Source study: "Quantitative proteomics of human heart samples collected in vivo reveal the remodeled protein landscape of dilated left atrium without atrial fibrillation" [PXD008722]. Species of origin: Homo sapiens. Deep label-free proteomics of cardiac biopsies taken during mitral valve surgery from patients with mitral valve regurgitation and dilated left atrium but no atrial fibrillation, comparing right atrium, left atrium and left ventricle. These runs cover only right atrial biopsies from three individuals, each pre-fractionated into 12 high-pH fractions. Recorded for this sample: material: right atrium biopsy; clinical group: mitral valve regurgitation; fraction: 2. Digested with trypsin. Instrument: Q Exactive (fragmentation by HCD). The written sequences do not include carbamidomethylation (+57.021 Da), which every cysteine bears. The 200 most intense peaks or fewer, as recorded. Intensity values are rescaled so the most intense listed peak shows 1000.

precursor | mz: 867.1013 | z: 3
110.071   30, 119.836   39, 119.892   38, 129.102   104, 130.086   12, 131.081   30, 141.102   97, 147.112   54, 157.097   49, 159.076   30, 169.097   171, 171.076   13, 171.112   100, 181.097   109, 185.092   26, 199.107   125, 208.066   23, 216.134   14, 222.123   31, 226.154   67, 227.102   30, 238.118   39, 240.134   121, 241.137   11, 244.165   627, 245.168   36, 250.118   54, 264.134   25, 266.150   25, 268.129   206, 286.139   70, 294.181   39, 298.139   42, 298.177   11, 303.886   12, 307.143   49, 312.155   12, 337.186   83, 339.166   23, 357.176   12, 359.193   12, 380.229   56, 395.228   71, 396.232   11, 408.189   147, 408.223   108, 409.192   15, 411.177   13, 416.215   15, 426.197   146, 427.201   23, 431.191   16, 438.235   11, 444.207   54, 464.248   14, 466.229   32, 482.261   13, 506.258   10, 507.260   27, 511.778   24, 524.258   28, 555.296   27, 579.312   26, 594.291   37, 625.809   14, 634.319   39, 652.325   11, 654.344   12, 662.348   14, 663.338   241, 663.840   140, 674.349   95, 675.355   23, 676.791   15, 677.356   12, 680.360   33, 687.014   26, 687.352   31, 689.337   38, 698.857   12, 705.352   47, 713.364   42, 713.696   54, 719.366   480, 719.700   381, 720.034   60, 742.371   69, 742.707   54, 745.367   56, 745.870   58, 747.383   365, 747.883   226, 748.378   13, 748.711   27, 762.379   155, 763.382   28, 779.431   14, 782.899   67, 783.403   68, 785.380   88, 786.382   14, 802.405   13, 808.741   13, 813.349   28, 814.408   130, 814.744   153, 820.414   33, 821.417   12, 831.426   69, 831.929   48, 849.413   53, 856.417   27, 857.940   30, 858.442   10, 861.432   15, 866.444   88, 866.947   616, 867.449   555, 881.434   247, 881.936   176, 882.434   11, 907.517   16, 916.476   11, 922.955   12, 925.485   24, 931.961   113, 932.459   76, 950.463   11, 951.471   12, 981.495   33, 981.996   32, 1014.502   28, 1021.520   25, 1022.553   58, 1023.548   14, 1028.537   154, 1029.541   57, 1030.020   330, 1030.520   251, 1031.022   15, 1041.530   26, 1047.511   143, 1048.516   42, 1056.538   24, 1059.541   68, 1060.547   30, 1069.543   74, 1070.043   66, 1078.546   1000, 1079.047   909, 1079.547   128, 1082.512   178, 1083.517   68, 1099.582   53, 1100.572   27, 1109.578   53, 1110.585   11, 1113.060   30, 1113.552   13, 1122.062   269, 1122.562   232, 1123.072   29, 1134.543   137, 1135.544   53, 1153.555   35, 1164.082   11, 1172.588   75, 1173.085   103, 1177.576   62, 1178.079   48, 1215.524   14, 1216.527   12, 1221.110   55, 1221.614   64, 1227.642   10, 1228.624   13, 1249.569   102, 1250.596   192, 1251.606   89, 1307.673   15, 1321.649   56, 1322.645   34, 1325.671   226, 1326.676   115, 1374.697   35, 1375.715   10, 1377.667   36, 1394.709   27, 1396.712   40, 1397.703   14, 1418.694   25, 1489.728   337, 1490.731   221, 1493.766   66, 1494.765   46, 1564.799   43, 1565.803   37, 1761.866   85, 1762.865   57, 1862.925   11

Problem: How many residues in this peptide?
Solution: 26 residues.

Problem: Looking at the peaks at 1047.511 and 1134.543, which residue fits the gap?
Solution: It works out to 87.032, which fits serine (S) (residue mass 87.032).

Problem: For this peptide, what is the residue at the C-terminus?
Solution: Lysine (K).

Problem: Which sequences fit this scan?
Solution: GTPTSPPVTPSSLKDSPTSPASVTCK
Probability: 0.99

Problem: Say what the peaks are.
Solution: 129.102 y1-H2O+, 130.086 y1-NH3+, 131.081 a2+, 141.102 internal PA-CO, 147.112 y1+, 157.097 internal SP-CO, 159.076 b2+, 169.097 internal PA, 171.112 internal TP-CO, 181.097 internal TP-H2O, 185.092 internal SP, 199.107 internal TP, 238.118 b3-H2O+, 268.129 internal PTS-H2O, 286.139 internal PTS, 294.181 internal PPV, 298.177 internal PVT, 307.143 y2+, 339.166 b4-H2O+, 357.176 b4+, 359.193 internal ASVT, 395.228 internal PPVT, 396.232 internal PPVT isotope, 408.189 y3+, 409.192 y3+ isotope, 416.215 a5+, 426.197 b5-H2O+, 427.201 b5-H2O+ isotope, 444.207 b5+, 482.261 internal PVTPS, 507.260 y4+, 524.258 y10++, 579.312 internal PTSPPV, 594.291 y5+, 689.337 y13++, 719.366 b8-H2O+, 762.379 y7+, 763.382 y7+ isotope, 814.408 y24+++, 814.744 y24+++ isotope, 820.414 b9-H2O+, 821.417 b9-H2O+ isotope, 849.413 y8+, 861.432 parent-NH3+++, 881.434 y17++, 881.936 y17++ isotope, 882.434 y17++ 2nd isotope, 922.955 y18-H2O++, 931.961 y18++, 932.459 y18++ isotope, 950.463 y9+, 951.471 y9+ isotope, 981.495 y19++, 981.996 y19++ isotope, 1030.020 y20++, 1030.520 y20++ isotope, 1031.022 y20++ 2nd isotope, 1047.511 y10+, 1048.516 y10+ isotope, 1069.543 y21-H2O++, 1070.043 y21-H2O++ isotope, 1078.546 y21++, 1079.047 y21++ isotope, 1079.547 y21++ 2nd isotope, 1113.060 y22-H2O++, 1122.062 y22++, 1122.562 y22++ isotope, 1123.072 y22++ 2nd isotope, 1134.543 y11+, 1135.544 y11+ isotope, 1164.082 y23-NH3++, 1172.588 y23++, 1173.085 y23++ isotope, 1221.110 y24++, 1221.614 y24++ isotope, 1249.569 y12+, 1377.667 y13+, 1761.866 y17+, 1762.865 y17+ isotope, 1862.925 y18+